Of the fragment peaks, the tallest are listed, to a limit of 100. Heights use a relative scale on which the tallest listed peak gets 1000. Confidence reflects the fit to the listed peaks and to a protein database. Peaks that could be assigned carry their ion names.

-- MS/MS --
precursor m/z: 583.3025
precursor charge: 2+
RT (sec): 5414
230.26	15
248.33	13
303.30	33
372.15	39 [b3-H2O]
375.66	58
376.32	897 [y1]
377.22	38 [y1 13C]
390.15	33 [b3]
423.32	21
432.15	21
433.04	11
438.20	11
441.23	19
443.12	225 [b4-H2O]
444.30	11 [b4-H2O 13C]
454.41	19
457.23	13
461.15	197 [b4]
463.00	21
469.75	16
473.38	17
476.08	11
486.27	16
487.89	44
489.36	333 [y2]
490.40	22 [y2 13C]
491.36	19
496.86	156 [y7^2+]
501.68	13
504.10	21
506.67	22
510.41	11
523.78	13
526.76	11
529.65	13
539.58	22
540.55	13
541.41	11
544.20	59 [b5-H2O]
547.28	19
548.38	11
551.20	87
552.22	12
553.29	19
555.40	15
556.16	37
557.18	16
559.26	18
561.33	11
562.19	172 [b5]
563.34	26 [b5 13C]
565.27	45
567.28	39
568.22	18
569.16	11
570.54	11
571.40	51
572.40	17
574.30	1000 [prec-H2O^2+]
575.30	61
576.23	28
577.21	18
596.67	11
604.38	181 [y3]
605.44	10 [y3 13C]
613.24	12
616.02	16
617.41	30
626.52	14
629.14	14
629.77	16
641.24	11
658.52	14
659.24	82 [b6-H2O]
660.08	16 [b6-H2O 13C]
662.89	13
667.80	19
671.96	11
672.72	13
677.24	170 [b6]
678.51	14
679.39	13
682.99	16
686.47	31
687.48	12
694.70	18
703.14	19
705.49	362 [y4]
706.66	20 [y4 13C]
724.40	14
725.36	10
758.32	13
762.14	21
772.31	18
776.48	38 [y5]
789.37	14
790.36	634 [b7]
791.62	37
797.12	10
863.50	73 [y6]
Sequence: (ac)-MESATDIK(tmt)
Estimated confidence: secure, 99%
PTMs: acetylation on the N-terminus and a TMT 6/10/11-plex tag on K8
Elemental formula: C46[13C]4H85N10[15N]O18S
Calculated monoisotopic mass: 1164.5899 Da
Backbone bonds with an ion: 7 of 7
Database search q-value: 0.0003
Precursor neutral mass: 1164.590 Da
Stretches of unproven order: none

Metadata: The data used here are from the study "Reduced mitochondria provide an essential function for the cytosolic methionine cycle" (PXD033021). Species: Paratrimastix pyriformis. Experimental condition: material: cells; tmt channels: differential centrifugation subcellular fractions (LOPIT). Protease used: trypsin. Spectra were acquired by CID fragmentation; the instrument was Orbitrap Fusion. MS2 resolution: low (0.5 m/z tolerance).